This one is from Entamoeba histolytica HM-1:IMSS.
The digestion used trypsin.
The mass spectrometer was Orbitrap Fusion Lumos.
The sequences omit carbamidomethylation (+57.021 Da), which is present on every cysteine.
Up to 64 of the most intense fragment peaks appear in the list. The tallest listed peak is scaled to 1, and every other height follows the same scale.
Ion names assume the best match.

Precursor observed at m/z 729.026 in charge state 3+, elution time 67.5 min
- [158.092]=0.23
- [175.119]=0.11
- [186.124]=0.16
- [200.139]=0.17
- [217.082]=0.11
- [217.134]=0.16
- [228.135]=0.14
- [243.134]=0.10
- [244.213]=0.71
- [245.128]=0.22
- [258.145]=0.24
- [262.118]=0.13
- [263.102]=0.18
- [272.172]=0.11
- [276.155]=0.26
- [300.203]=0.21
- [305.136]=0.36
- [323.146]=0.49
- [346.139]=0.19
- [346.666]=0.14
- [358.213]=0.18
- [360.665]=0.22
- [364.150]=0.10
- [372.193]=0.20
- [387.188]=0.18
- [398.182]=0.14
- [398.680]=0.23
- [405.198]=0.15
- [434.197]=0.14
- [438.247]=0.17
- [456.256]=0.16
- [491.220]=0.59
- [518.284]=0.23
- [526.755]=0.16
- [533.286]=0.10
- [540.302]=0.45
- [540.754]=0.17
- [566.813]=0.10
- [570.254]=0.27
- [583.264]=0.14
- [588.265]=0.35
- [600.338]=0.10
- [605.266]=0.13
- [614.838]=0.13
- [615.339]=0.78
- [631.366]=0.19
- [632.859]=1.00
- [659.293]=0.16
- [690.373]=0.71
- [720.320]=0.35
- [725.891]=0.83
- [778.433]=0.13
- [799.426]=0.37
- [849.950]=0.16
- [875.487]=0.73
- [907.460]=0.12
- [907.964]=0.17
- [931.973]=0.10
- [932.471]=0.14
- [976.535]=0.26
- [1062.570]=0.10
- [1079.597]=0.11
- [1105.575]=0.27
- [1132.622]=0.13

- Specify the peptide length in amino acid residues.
  18 amino acid residues.

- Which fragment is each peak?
  - 875.487: y7
- 491.220: b8²⁺
- 323.146: b3
- 305.136: b3-H2O
- 720.320: b6
- 1105.575: y9
- 976.535: y8
- 276.155: y2
- 258.145: y2-H2O
- 518.284: y4
- 158.092: a2
- 360.665: b6²⁺
- 631.366: y5
- 358.213: int. PFL
- 387.188: y3-H2O
- 540.754: b9²⁺
- 438.247: y7²⁺
- 659.293: int. PYHFN
- 405.198: y3
- 932.471: y15²⁺ 13C
- 398.182: int. HPY
- 583.264: b5
- 434.197: b7²⁺
- 778.433: y6
- 600.338: int. PFLLE
- 931.973: y15²⁺

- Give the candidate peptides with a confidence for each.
  NAHPYHFNVETPFLLEEK [secure]

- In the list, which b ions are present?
  b3, b5, b6, b7, b8 and b9.

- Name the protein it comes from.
  VPS9 domain-containing protein (EHI_163600, C4M3U1), residues 326 to 343.

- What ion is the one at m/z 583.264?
  The annotation at m/z 583.264 is b5, which stands for the first 5 residues (NAHPY), charge 1+.